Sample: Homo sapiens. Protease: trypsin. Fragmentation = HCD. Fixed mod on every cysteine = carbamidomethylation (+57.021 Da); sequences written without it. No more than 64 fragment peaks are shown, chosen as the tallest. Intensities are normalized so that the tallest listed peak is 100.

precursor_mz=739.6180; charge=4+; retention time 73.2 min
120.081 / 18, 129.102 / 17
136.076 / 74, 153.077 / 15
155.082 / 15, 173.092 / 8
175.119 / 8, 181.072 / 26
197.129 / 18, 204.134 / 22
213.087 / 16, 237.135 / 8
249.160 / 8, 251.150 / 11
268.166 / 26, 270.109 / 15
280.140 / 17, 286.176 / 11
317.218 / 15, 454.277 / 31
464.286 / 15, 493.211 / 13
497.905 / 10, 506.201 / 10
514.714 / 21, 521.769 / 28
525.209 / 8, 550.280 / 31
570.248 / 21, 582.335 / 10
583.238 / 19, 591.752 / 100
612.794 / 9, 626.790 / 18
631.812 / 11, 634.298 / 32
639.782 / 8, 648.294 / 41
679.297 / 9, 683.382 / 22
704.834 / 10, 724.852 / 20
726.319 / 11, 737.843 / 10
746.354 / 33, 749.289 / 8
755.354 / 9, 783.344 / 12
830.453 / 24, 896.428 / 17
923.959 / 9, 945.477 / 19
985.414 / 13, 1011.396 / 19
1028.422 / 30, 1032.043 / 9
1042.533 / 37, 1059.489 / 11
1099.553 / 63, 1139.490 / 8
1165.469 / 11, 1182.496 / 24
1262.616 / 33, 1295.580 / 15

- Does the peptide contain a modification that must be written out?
  Reportable modification: yes; carbamylation on the N-terminus.

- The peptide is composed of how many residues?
  A total of 26 residues.

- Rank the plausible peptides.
  [+43.0058]-HVFDHFSDPGLLTALYGPDFTQHLGK
Chance of being right: 0.99

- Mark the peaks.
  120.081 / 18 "F immonium", 129.102 / 17 "y1-H2O"
136.076 / 74 "Y immonium", 153.077 / 15 "a1"
155.082 / 15 "PG internal", 173.092 / 8 "TA internal"
175.119 / 8 "?", 181.072 / 26 "b1"
197.129 / 18 "?", 204.134 / 22 "y2"
213.087 / 16 "DP internal", 237.135 / 8 "?"
249.160 / 8 "?", 251.150 / 11 "HL internal"
268.166 / 26 "PGL internal", 270.109 / 15 "DPG internal"
280.140 / 17 "b2", 286.176 / 11 "LTA internal"
317.218 / 15 "y3", 454.277 / 31 "y4"
464.286 / 15 "?", 493.211 / 13 "?"
497.905 / 10 "?", 506.201 / 10 "?"
514.714 / 21 "b8++", 521.769 / 28 "y9++"
525.209 / 8 "?", 550.280 / 31 "y10++"
570.248 / 21 "?", 582.335 / 10 "y5"
583.238 / 19 "?", 591.752 / 100 "b10++"
612.794 / 9 "?", 626.790 / 18 "?"
631.812 / 11 "y11++", 634.298 / 32 "?"
639.782 / 8 "?", 648.294 / 41 "b11++"
679.297 / 9 "b5", 683.382 / 22 "y6"
704.834 / 10 "b12++", 724.852 / 20 "?"
726.319 / 11 "PDFTQH internal", 737.843 / 10 "?"
746.354 / 33 "b13-H2O++", 749.289 / 8 "?"
755.354 / 9 "b13++", 783.344 / 12 "?"
830.453 / 24 "y7", 896.428 / 17 "?"
923.959 / 9 "?", 945.477 / 19 "y8"
985.414 / 13 "?", 1011.396 / 19 "?"
1028.422 / 30 "b8", 1032.043 / 9 "?"
1042.533 / 37 "y9", 1059.489 / 11 "?"
1099.553 / 63 "y10", 1139.490 / 8 "?"
1165.469 / 11 "?", 1182.496 / 24 "b10"
1262.616 / 33 "y11", 1295.580 / 15 "b11"

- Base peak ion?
  At m/z 591.752 the ion is b10++, which denotes the first 10 residues (HVFDHFSDPG), charge 2+.

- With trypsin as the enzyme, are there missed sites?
  Count: 0.